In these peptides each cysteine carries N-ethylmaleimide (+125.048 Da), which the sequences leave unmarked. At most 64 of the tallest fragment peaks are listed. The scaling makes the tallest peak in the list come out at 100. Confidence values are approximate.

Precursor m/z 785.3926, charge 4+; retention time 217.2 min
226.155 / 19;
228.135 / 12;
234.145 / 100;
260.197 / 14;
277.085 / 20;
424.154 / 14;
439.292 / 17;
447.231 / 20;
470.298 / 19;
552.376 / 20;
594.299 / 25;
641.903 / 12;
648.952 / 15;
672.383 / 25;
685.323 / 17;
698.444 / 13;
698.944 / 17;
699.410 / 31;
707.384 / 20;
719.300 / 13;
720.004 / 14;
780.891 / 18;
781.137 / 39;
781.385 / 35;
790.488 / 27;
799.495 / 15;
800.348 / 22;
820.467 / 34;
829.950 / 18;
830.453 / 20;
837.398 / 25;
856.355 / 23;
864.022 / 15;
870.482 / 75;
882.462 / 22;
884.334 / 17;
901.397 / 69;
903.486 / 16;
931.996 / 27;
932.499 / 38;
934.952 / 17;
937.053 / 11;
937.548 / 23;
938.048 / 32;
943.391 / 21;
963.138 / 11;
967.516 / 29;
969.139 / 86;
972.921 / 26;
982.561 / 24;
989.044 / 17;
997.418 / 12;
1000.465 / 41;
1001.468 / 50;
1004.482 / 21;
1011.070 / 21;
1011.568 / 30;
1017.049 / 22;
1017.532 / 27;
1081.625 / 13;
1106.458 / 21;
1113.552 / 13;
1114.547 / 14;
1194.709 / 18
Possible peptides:
* KPTQSVILDVLHCVFQVYSHCAADSK - 0.98
Modified residues: only the fixed ones; Cleavages seen: 13 of 25; Order not fixed by the main ion series: K1-P2, T3-Q4, S5-D9, H12-V14, C21-D24, S25-K26
Assigned peaks:
* 226.16 = b2
* 228.14 = b4^2
* 234.15 = y2
* 648.95 = y15^3
* 719.30 = y6
* 780.89 = precursor-H2O^4
* 781.14 = precursor-NH3^4
* 781.39 = precursor-NH3^4+i
* 829.95 = b14^2
* 830.45 = b14^2+i
* 856.36 = y7
* 903.49 = b15^2
* 943.39 = y8
* 967.52 = b16^2
* 969.14 = b24^3
* 972.92 = y15^2
* 982.56 = b9
* 1017.05 = b17^2
* 1081.63 = b10
* 1106.46 = y9
* 1194.71 = b11

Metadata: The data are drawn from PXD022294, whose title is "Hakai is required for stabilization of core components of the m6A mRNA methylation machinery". Sample source (organism): Drosophila melanogaster. Experimental condition: strain: S2R+; material: cells; genotype: control knockdown (lacZ dsRNA). The protease here was trypsin. MS2 spectra: HCD, acquired on Q Exactive Plus.